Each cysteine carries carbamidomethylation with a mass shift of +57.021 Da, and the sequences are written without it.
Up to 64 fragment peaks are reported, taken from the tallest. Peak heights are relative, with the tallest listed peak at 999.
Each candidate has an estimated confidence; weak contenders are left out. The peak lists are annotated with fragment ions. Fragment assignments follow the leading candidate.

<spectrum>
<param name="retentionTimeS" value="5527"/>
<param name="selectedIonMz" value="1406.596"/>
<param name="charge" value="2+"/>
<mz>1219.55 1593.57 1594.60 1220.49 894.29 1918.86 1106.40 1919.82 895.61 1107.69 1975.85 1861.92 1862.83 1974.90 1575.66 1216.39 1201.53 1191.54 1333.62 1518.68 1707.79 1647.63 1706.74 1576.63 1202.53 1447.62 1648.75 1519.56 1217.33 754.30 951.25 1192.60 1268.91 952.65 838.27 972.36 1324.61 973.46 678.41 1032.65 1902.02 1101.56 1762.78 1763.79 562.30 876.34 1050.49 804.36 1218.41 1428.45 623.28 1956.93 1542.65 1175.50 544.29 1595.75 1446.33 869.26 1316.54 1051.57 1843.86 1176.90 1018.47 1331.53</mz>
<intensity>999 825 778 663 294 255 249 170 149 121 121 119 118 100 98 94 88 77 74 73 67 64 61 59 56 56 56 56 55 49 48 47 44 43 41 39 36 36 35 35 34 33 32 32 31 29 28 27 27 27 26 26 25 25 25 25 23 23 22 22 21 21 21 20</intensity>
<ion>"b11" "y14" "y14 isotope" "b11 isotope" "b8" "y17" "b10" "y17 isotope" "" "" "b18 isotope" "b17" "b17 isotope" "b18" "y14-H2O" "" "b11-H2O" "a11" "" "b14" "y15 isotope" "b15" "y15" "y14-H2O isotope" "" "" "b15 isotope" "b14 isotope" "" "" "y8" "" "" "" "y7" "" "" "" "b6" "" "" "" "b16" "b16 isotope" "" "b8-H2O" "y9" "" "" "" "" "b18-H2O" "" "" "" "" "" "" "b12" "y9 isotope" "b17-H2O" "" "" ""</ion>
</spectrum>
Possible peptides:
  THLNPDTDPDIPSDEDVLTDEDTEE (confidence 99%)
Chemical formula: C115H174N28O54; Monoisotopic mass: 2811.1730 Da; Protein: Uncharacterized protein C3D6.13c (SPBC3D6.13c, P87178); Position in protein: 132-156; Organism: Schizosaccharomyces pombe; Measured neutral mass: 2811.177 Da; Stretches of unproven order: T1-D6, T7-D8, P9-D10, S13-D14, T19-E25

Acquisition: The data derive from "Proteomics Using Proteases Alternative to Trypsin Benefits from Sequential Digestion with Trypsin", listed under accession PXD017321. Organism(s): Schizosaccharomyces pombe OY26. The sample: strain: oy26; material: whole cell lysate; extract: in-gel digest with GluC. Protease: Glu-C. Fragmentation: CID; instrument: LTQ Orbitrap Elite. The fragment scans are low resolution (about ±0.5 m/z).